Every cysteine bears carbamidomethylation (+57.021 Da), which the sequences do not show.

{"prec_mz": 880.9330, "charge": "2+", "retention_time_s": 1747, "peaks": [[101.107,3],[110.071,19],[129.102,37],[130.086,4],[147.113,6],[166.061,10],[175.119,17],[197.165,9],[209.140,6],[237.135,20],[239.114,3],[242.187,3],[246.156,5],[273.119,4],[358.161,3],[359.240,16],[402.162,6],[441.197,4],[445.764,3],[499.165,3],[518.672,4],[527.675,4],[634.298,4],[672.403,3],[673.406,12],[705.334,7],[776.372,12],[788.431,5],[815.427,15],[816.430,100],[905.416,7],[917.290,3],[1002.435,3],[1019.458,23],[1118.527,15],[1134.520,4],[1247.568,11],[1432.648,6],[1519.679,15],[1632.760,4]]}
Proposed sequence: KISGQEVNEAACDIAR (very strong, 99%)
Modified residues: only the fixed ones | Elemental formula: C71H121N23O27S | Mass error: -0.5 ppm | Explained intensity: 37% | Protein match: Betaine--homocysteine S-methyltransferase 1 (BHMT, Q93088) | Protein positions: 93-108 | Order not shown by the fragments: G4-Q5, C12-D13
Ion assignments: 101.107 -> a1, 175.119 -> y1, 242.187 -> b2, 246.156 -> y2, 273.119 -> int SGQ, 359.240 -> y3, 402.162 -> int SGQE, 634.298 -> y5, 705.334 -> y6, 776.372 -> y7, 905.416 -> y8, 1002.435 -> y9-NH3, 1019.458 -> y9, 1118.527 -> y10, 1247.568 -> y11, 1432.648 -> y13, 1519.679 -> y14, 1632.760 -> y15

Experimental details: Biological source: Homo sapiens. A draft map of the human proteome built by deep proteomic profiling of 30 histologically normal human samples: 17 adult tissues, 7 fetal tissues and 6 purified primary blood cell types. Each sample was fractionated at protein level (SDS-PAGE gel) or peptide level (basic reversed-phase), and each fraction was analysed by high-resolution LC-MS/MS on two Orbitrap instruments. Sample conditions: clinical group: histologically normal; time: adult; material: kidney; extract: SDS-PAGE gel protein fractionation; method: gel fractionation, LTQ Orbitrap Velos; fraction: 16. Note that fragmentation was by HCD.